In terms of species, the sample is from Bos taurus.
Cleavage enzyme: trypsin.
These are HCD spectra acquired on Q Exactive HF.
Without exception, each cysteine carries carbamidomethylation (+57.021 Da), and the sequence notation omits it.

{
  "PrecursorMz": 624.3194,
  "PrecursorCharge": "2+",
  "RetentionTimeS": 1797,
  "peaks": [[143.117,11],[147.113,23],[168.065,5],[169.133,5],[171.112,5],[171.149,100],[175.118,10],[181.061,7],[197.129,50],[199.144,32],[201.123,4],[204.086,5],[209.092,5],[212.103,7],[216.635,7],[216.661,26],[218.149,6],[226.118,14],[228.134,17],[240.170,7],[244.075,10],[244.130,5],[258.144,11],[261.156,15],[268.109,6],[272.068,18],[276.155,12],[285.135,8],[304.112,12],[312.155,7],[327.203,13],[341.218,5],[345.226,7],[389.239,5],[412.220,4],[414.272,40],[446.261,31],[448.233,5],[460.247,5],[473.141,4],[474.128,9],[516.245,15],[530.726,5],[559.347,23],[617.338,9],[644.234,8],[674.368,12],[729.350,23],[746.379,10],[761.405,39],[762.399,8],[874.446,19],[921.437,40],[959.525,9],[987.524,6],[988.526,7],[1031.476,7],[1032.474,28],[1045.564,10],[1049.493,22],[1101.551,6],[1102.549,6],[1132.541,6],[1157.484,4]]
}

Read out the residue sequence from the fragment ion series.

Charge 2+ and m/z 624.3194 put the neutral mass of the precursor at 1246.624 Da.

The y-ion series, read from the C-terminus, with a start of 19.018 (water plus a proton):
y1 147.113: +128.095 = K
y2 276.155: +129.042 = E
y3 389.239: +113.084 = L/I
y4 446.261: +57.022 = G
y5 559.347: +113.086 = L/I
y6 674.368: +115.021 = D
y7 761.405: +87.037 = S
y8 921.437: +160.032 = C(+57.02)
y9 1049.493: +128.056 = Q
The gap from the last y ion to the whole peptide (MH+) is 198.14, which corresponds to a gap consistent with V + V

b series (read from the N-terminus; start 1.007, a proton):
b2 199.144: +198.137 = a gap consistent with V + V
b3 327.203: +128.059 = Q

So far the sequence reads [gap 198.137]QCSDLGLEK, with masses in place of the unread parts. L is written for L/I.

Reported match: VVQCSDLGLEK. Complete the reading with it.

198.137 = VV (calculated 198.137)
Total: 1246.623 Da calculated, 1246.624 Da from the precursor.

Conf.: 0.99
Interpreted peaks:
ion	m/z
int. LG-CO	143.117
y1	147.113
int. LG	171.112
a2	171.149
b2	199.144
int. VQ	228.134
y2-H2O	258.144
y2	276.155
b3	327.203
y3	389.239
y4	446.261
y9-H2O++	516.245
y5	559.347
y6	674.368
y7	761.405
y8	921.437
y9-H2O	1031.476
y9-NH3	1032.474
y9	1049.493